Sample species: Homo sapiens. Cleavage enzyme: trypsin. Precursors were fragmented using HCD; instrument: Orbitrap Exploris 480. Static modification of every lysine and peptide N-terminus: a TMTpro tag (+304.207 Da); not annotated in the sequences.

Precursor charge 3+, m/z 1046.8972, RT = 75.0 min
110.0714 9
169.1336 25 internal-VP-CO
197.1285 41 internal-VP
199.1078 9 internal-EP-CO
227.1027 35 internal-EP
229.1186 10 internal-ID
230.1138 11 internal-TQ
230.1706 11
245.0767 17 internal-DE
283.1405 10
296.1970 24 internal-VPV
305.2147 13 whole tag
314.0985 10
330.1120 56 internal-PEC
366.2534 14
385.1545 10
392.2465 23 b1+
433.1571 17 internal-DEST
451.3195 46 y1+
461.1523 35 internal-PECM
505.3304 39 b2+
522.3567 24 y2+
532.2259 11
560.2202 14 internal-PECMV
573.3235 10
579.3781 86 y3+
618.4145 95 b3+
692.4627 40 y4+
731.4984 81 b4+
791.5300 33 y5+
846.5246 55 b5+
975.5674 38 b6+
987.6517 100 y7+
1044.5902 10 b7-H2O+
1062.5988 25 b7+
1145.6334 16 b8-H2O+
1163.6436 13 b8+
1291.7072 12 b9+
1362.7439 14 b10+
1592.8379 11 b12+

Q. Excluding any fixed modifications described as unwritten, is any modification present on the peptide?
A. No modifications to list.

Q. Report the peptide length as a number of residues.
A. Its length is 24 residues.

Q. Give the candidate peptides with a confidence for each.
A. SILIDESTQATEPECMVPVVLGAK
Estimated probability: 99%